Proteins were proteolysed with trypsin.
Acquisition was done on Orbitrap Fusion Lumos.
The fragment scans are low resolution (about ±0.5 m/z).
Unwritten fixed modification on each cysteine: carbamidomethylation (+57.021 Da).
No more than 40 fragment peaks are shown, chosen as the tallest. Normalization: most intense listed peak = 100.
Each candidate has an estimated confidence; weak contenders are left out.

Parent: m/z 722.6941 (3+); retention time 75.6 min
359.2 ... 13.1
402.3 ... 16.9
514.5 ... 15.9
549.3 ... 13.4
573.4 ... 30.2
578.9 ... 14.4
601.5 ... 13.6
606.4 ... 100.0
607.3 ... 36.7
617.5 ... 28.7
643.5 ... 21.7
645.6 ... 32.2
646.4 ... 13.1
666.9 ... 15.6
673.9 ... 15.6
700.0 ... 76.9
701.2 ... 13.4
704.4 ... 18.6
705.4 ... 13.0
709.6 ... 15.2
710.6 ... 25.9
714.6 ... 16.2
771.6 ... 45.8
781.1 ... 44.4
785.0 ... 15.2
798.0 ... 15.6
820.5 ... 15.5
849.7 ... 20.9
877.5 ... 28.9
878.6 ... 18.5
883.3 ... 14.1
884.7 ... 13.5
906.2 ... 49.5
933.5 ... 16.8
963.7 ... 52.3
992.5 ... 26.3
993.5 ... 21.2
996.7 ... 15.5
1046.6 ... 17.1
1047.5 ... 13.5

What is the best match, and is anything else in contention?
- MKEALSSWLQDGVDGFQVR 0.99

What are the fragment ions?
402.3 y3, 549.3 y4, 573.4 b5, 578.9 b10-H2O++, 606.4 y5, 607.3 y5 iso1, 617.5 y11++, 645.6 b11++, 673.9 b12++, 704.4 y6-NH3, 710.6 y12++, 714.6 b13-H2O++, 781.1 b14++, 820.5 y7, 877.5 y8, 878.6 y8 iso1, 933.5 b8, 992.5 y9, 993.5 y9 iso1, 996.7 b18++, 1046.6 b9, 1047.5 b9 iso1

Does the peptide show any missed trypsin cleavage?
Yes, 1; the enzyme did not cut after K2.